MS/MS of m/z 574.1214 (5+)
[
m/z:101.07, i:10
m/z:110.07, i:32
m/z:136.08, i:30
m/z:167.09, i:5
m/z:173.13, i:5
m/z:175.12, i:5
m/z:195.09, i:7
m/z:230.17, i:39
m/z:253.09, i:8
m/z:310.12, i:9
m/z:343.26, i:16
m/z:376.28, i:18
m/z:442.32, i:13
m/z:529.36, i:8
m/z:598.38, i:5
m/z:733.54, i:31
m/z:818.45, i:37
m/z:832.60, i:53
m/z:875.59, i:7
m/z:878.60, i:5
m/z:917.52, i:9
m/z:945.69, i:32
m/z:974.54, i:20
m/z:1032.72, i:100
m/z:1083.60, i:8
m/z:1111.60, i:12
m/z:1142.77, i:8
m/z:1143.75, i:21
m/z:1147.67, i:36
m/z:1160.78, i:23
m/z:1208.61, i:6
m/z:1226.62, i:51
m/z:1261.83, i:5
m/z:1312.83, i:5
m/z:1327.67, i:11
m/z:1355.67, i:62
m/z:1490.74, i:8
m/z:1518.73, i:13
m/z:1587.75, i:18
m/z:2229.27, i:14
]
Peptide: [TMT6plex]-IVSSSDVGHDEYSTQSLVK[TMT6plex]K[TMT6plex], very strong, 99%
PTMs: a TMT 6/10/11-plex tag on the N-terminus, a TMT 6/10/11-plex tag on K19 and a TMT 6/10/11-plex tag on K20 | Molecular formula: C117[13C]12H211N28[15N]3O41 | Calculated mass: 2865.5692 Da | Protein: Spectrin beta chain, non-erythrocytic 1 (SPTBN1, Q01082) | Location: 766-785 | Order taken from the database: S4-D6
Annotation:
101.07 → imm Q
110.07 → imm H
136.08 → imm Y
167.09 → internal-GH-CO
195.09 → internal-GH
230.17 → cleaved tag
253.09 → internal-HD
310.12 → internal-GHD
343.26 → b1
376.28 → y1
442.32 → b2
529.36 → b3
598.38 → b4-H2O
733.54 → y2
818.45 → b6
832.60 → y3
917.52 → b7
945.69 → y4
974.54 → b8
1032.72 → y5
1083.60 → a9
1111.60 → b9
1142.77 → y6-H2O
1143.75 → y6-NH3
1160.78 → y6
1208.61 → b10-H2O
1226.62 → b10
1261.83 → y7
1327.67 → a11
1355.67 → b11
1490.74 → a12
1518.73 → b12
1587.75 → b13-H2O

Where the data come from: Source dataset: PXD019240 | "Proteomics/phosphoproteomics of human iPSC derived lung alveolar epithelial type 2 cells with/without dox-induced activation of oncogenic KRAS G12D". The material is from Homo sapiens. Sample conditions: strain: iPSC line with NKX2-1 GFP and SFTPC tdTomato reporters; material: iPSC-derived alveolar epithelial type 2 cells; genotype: doxycycline-inducible KRAS G12D in AAVS1; extract: whole proteome; tmt mix: doxycycline vs vehicle. The digestion used trypsin. What were the spectra measured on? Q Exactive HF-X. Fragment peaks have been charge-reduced to 1+ wherever their charge could be determined.